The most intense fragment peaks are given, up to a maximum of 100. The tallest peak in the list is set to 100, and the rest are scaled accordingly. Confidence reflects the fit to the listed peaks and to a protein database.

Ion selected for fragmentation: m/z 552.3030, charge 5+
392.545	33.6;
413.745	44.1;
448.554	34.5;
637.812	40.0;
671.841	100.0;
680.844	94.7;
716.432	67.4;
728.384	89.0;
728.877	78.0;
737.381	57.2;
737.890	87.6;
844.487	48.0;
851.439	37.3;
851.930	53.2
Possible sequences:
  KAVAWLHDHAGSSIPMLVQAANSLLK (confidence 0.60)
Neutral mass: 2756.479 Da
Labelled peaks: 716.43 is y7+ | 844.49 is y8+ | 680.84 is b13++ | 737.38 is b14++ | 851.44 is b16++ | 413.75 is y8-H2O++ | 671.84 is b13-H2O++ | 728.38 is b14-H2O++ | 728.88 is b14-NH3++

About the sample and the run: The biological material was derived from Mus musculus. Digested with trypsin. Mass spectrometer: Orbitrap Exploris 480. Fragmentation method: HCD.